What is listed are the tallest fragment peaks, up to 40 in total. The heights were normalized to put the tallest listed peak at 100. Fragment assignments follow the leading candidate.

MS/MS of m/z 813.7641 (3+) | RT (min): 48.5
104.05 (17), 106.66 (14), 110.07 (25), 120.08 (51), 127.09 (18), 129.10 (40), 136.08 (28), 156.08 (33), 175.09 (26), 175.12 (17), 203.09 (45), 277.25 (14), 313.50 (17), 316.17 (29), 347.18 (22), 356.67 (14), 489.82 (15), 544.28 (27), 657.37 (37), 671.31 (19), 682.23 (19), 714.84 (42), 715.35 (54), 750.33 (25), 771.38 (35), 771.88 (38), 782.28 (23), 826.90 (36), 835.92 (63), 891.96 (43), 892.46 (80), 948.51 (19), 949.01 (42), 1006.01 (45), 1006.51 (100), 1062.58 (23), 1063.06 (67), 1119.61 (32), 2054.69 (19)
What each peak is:
mz,ion
104.05,Imm-M
175.09,a2
175.12,y1
203.09,b2
316.17,b3
347.18,y3
544.28,b5
657.37,b6
714.84,y13(2+)
715.35,y13(2+) 13C
771.38,y14(2+)
771.88,y14(2+) 13C
826.90,y15-NH3(2+)
891.96,y16(2+)
892.46,y16(2+) 13C
948.51,y17(2+)
949.01,y17(2+) 13C
1006.01,y18(2+)
1006.51,y18(2+) 13C
ID: AMLLDLLQLPEDRVEAVADGDR
Estimated probability: 0.90
Modified residues: none; Mass error: +9.4 ppm; Intensity explained: 57%; Protein: MBL fold hydrolase (C3Y92_17855, A0A4P6HS45); Neutral mass: 2438.270 Da; Residues whose order the peaks leave open: A1-M2, L7-Q8, P10-D19, G20-D21

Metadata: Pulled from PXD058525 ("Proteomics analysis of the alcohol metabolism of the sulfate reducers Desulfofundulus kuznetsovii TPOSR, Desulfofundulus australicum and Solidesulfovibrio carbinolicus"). Sample details: material: cells; genotype: wild type; treatment: electron donor: methanol; dose: 20 mM; medium: sulfate basal medium with cobalt and vitamin B12; time: mid-exponential phase. Proteins were proteolysed with trypsin. Instrument = Orbitrap Exploris 480; fragmentation = HCD.